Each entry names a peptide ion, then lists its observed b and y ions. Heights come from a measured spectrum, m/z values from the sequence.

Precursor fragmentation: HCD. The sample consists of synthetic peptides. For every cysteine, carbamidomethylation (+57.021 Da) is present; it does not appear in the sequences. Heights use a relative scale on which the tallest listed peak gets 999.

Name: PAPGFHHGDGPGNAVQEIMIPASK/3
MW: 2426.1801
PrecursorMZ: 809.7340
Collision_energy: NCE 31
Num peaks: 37
147.113 194 y1
169.097 284 b2
234.145 110 y2
305.182 51 y3
323.171 46 b4
372.682 12 b7^2
402.235 999 y4
470.240 80 b5
515.319 33 y5
564.255 4 b12^2
607.299 180 b6
621.276 49 b13^2
646.359 179 y6
656.794 281 b14^2
706.329 225 b15^2
727.887 18 y14^2
744.358 92 b7
759.443 208 y7
770.358 75 b16^2
801.379 246 b8
834.879 138 b17^2
888.486 118 y8
891.421 31 b18^2
916.406 66 b9
956.942 11 b19^2
973.427 40 b10
1016.544 195 y9
1081.526 10 y21^2
1097.529 27 b22^2
1115.613 78 y10
1127.502 26 b12
1130.052 125 y22^2
1186.650 7 y11
1241.545 7 b13
1312.582 27 b14
1411.650 36 b15
1454.767 12 y14

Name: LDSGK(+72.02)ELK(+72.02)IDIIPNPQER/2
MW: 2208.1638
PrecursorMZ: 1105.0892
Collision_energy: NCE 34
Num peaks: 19
175.119 187 y1
229.118 26 b2
304.162 45 y2
373.172 19 b4
529.273 207 y4
573.288 49 b5
643.316 43 y5
702.330 134 b6
740.369 999 y6
815.415 86 b7
853.453 328 y7
966.537 259 y8
1015.531 118 b8
1081.564 496 y9
1194.648 427 y10
1243.642 46 b10
1394.764 291 y11
1507.848 172 y12
1636.891 110 y13

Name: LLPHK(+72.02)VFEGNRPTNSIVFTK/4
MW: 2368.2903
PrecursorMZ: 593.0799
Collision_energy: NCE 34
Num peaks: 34
147.113 463 y1
227.175 509 b2
247.652 19 y4^2
248.160 806 y2
254.162 36 b6^3
331.205 17 b5^2
395.229 727 y3
461.287 32 b4
494.297 368 y4
581.833 22 y10^2
607.381 55 y5
638.854 42 y11^2
661.403 129 b5
667.365 677 y12^2
682.378 63 b11^2
682.697 787 y17^3
694.413 55 y6
715.048 999 y18^3
731.886 386 y13^2
760.472 159 b6
805.420 683 y14^2
808.456 18 y7
838.449 34 b14^2
854.954 521 y15^2
881.965 45 b15^2
907.540 38 b7
955.013 739 y16^2
1006.557 135 y9
1023.542 112 y17^2
1333.722 27 y12
1462.765 51 y13
1609.833 32 y14
1708.902 18 y15
1762.923 27 b15

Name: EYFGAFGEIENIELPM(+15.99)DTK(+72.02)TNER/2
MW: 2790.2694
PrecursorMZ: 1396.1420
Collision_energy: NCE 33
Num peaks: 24
175.119 135 y1
293.113 89 b2
304.162 53 y2
418.204 96 y3
440.182 36 b3
497.203 35 b4
519.252 182 y4
568.240 121 b5
715.309 53 b6
719.368 111 y5
772.330 46 b7
820.416 389 y6
901.373 125 b8
935.443 102 y7
1014.457 74 b9
1143.499 43 b10
1179.531 999 y9
1292.615 235 y10
1370.626 28 b12
1421.658 276 y11
1534.742 77 y12
1648.785 83 y13
1777.827 60 y14
1890.911 38 y15

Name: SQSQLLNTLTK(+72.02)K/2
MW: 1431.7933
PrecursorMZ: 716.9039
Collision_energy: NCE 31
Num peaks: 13
147.113 294 y1
216.098 999 b2
303.130 134 b3
347.229 92 y2
448.277 555 y3
544.273 48 b5
662.408 312 y5
673.388 171 y11^2
776.451 319 y6
889.535 465 y7
1002.619 161 y8
1130.678 172 y9
1217.710 398 y10

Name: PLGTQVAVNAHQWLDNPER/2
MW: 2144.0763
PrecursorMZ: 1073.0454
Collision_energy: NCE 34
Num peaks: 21
175.119 415 y1
211.144 146 b2
268.166 229 b3
401.214 265 y3
497.272 350 b5
515.257 999 y4
596.340 284 b6
630.284 134 y5
667.377 140 b7
743.368 217 y6
929.448 291 y7
967.977 200 y17^2
1024.519 138 y18^2
1057.506 179 y8
1194.565 497 y9
1265.602 267 y10
1379.645 422 y11
1478.714 475 y12
1549.751 835 y13
1630.834 140 b15
1648.819 384 y14

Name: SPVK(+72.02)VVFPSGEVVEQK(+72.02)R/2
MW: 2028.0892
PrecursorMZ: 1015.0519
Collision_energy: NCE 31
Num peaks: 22
175.119 476 y1
185.092 171 b2
284.160 210 b3
375.235 55 y2
484.277 999 b4
503.294 119 y3
583.345 585 b5
600.319 121 b11^2
632.336 108 y4
682.413 491 b6
731.405 175 y5
829.482 249 b7
830.473 153 y6
873.475 53 y14^2
971.536 28 y16^2
1103.569 91 y9
1200.622 826 y10
1347.690 493 y11
1397.767 15 b13
1446.759 244 y12
1545.827 24 y13
1745.943 18 y14

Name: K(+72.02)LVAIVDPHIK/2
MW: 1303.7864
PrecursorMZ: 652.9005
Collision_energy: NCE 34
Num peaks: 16
147.113 58 y1
260.197 72 y2
314.207 383 b2
397.256 73 y3
413.276 388 b3
484.313 123 b4
494.309 999 y4
597.397 33 b5
609.336 85 y5
708.404 142 y6
811.492 10 b7
821.488 147 y7
892.525 398 y8
991.594 452 y9
1045.604 12 b9
1104.678 90 y10

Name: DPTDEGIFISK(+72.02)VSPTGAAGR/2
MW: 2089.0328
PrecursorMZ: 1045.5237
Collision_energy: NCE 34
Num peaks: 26
175.119 174 y1
213.087 99 b2
232.140 67 y2
303.178 95 y3
314.135 253 b3
374.215 36 y4
429.162 188 b4
431.236 79 y5
532.284 30 y6
558.204 153 b5
615.226 439 b6
629.337 377 y7
716.369 744 y8
728.310 328 b7
815.437 412 y9
875.378 211 b8
988.462 74 b9
1015.553 287 y10
1102.585 999 y11
1215.669 461 y12
1362.738 924 y13
1475.822 73 y14
1532.843 253 y15
1558.764 42 b14
1661.886 77 y16
1776.913 53 y17

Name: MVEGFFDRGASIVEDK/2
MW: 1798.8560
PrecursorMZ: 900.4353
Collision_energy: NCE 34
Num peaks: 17
147.113 946 y1
231.116 361 b2
262.140 999 y2
391.182 472 y3
417.180 160 b4
490.251 341 y4
720.859 140 y13^2
785.381 210 y14^2
974.527 244 y9
1197.536 564 b11
1236.622 221 y11
1310.620 545 b12
1409.688 693 b13
1440.712 218 y13
1538.731 372 b14
1569.754 282 y14
1653.758 227 b15

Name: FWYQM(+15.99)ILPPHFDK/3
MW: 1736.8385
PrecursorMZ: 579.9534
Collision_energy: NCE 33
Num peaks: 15
147.113 71 y1
262.140 32 y2
322.164 22 y5^2
334.155 207 b2
370.690 87 y6^2
409.208 93 y3
497.218 56 b3
546.267 162 y4
625.277 121 b4
643.320 192 y5
740.373 999 y6
772.312 195 b5
853.457 123 y7
885.396 47 b6
966.541 49 y8